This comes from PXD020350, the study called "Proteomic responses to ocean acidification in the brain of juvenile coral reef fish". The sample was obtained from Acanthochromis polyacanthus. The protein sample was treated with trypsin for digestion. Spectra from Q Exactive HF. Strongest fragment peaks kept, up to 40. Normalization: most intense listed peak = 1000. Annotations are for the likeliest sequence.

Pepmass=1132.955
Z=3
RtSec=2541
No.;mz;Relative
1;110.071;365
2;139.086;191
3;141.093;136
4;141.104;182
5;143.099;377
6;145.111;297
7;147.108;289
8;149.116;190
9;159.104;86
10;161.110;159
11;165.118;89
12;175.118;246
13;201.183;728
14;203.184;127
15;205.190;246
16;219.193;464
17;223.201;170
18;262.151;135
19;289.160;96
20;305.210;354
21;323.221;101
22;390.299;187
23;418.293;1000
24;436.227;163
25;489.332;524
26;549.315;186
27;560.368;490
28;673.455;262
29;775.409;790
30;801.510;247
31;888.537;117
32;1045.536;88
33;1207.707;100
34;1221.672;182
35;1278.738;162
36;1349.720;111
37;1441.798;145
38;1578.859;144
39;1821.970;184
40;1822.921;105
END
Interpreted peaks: 175.118 y(1), 289.160 y(2), 436.227 y(3), 549.315 y(4), 775.409 y(6), 1207.707 y(7), 1278.738 y(8), 1441.798 y(9), 1578.859 y(10), 1821.970 y(13), 418.293 b(1), 489.332 b(2), 560.368 b(3), 673.455 b(4), 801.510 b(5), 888.537 b(6), 1221.672 b(9), 1349.720 b(10), 390.299 a(1), 110.071 H immonium, 305.210 cleaved tag
Proposed sequence: (itraq8)-IAALQSFADQLIGADHYAK(itraq8)PEIFNR (confidence 99%)
Modifications: an iTRAQ 8-plex tag on the N-terminus and an iTRAQ 8-plex tag on K19; Molecular formula: C141[13C]14H242N40[15N]2O43; Monoisotopic mass: 3395.8451 Da; Intensity explained: 59%; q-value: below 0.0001; Protein: Spectrin alpha chain, non-erythrocytic 1 (A0A3Q1EVZ1); Residues: 1383-1407; Protein's organism: Acanthochromis polyacanthus; Measured neutral mass: 3395.843 Da; Residues the ladder does not order: F7-D9, G13-D15, P20-E21